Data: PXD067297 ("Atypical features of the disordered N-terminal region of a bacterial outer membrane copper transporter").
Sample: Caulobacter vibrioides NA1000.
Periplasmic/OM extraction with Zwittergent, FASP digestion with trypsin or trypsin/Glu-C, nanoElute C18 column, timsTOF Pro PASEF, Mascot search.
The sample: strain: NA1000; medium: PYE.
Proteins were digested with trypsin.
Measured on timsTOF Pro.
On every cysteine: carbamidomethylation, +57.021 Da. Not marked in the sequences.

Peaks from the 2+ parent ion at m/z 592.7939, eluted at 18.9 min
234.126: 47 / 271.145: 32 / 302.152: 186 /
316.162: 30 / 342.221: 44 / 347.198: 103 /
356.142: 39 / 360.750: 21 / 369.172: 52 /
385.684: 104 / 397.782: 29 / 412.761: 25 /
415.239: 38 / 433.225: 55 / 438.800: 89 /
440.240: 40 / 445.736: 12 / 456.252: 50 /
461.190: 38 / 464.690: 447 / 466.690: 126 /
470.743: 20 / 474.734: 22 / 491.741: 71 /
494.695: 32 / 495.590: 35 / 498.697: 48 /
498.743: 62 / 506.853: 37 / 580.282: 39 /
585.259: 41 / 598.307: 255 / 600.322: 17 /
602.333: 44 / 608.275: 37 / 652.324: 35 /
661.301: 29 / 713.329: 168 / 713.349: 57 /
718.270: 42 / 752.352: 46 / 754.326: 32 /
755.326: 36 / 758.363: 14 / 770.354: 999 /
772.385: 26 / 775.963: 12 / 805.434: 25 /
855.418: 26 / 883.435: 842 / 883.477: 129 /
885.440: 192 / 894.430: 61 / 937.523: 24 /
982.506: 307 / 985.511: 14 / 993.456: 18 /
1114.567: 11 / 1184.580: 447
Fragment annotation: 302.152 b3+, 347.198 y3+, 385.684 y8++, 415.239 b4+, 433.225 y9-H2O++, 598.307 y6+, 713.329 y7+, 752.352 y8-H2O+, 770.354 y8+, 883.435 y9+, 982.506 y10+, 1184.580 parent+
Proposed peptide: AMVLGDGGHATR
Conf.: confident, 99%
Mods: none | Calculated monoisotopic mass: 1183.5768 Da | Bond coverage: 6 of 11 | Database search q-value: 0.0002 | Species: Caulobacter vibrioides | Peptide ends: one end was not made by the enzyme